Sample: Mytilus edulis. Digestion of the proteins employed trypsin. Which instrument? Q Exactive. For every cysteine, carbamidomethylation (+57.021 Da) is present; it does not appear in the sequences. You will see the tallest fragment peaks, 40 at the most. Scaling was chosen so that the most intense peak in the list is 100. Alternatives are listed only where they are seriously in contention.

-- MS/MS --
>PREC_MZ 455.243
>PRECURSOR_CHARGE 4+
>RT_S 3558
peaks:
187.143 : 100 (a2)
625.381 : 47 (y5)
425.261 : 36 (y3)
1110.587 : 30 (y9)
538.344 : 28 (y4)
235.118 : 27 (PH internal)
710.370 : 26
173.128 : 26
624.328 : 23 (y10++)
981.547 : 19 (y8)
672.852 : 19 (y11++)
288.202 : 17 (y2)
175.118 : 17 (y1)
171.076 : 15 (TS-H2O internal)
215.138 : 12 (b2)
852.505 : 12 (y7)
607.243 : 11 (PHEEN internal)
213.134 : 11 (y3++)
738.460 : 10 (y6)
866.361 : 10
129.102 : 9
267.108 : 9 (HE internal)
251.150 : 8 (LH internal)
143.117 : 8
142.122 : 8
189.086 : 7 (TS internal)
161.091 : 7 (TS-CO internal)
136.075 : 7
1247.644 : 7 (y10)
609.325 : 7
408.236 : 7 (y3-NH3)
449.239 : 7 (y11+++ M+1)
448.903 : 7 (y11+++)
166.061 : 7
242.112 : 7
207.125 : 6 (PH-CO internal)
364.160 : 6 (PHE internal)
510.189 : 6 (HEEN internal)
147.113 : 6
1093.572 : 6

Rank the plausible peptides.
TLTSAPHEENLSLHIR (99%)

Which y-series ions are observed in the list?
y1, y2, y3, y4, y5, y6, y7, y8, y9, y10 and y11.